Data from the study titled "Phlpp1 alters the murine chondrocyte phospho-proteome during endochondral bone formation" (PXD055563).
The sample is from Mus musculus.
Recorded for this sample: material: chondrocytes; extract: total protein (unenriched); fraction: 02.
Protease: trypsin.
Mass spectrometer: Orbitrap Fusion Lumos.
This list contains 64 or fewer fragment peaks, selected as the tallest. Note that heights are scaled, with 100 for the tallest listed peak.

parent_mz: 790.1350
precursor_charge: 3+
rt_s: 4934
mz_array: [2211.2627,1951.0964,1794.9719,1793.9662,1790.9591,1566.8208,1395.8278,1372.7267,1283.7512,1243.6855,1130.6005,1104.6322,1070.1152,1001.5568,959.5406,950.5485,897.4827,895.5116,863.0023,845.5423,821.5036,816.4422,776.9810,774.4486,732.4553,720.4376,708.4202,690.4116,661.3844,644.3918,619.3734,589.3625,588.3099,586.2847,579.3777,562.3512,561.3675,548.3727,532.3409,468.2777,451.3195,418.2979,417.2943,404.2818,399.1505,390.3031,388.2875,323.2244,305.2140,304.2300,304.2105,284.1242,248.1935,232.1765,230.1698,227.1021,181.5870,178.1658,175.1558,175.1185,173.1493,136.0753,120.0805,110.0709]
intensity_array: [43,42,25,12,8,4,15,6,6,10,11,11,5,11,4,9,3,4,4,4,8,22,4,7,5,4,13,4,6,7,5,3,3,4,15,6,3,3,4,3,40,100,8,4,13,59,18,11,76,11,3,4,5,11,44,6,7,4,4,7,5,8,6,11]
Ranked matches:
1. (tmtpro)-LPEGDLGK(tmtpro)EIEQK(tmtpro), 0.99
PTMs: a TMTpro tag on the N-terminus, a TMTpro tag on K8 and a TMTpro tag on K13
Chemical formula: C87[13C]21H181N19[15N]6O32
Theoretical neutral mass: 2367.3831 Da
Error: +0.0 ppm
Matched intensity: 56%
Cleavages seen: 9 of 12
Protein: Eukaryotic translation initiation factor 5A-1 (Eif5a, P63242)
Organism: Mus musculus
Measured neutral mass: 2367.383 Da
Ions assigned:
| m/z | ion |
|---|---|
| 451.3195 | y1+ |
| 579.3777 | y2+ |
| 708.4202 | y3+ |
| 821.5036 | y4+ |
| 950.5485 | y5+ |
| 720.4376 | y7++ |
| 776.9810 | y8++ |
| 863.0023 | y10++ |
| 1951.0964 | y12+ |
| 418.2979 | b1+ |
| 644.3918 | b3+ |
| 816.4422 | b5+ |
| 774.4486 | b9++ |
| 895.5116 | b11++ |
| 959.5406 | b12++ |
| 561.3675 | y2-H2O+ |
| 562.3512 | y2-NH3+ |
| 690.4116 | y3-H2O+ |
| 390.3031 | a1+ |
| 227.1021 | int(PE) |
| 284.1242 | int(PEG) |
| 399.1505 | int(PEGD) |
| 619.3734 | int(GK(tmtpro)E) |
| 732.4553 | int(LGK(tmtpro)E) |
| 305.2140 | intact tag |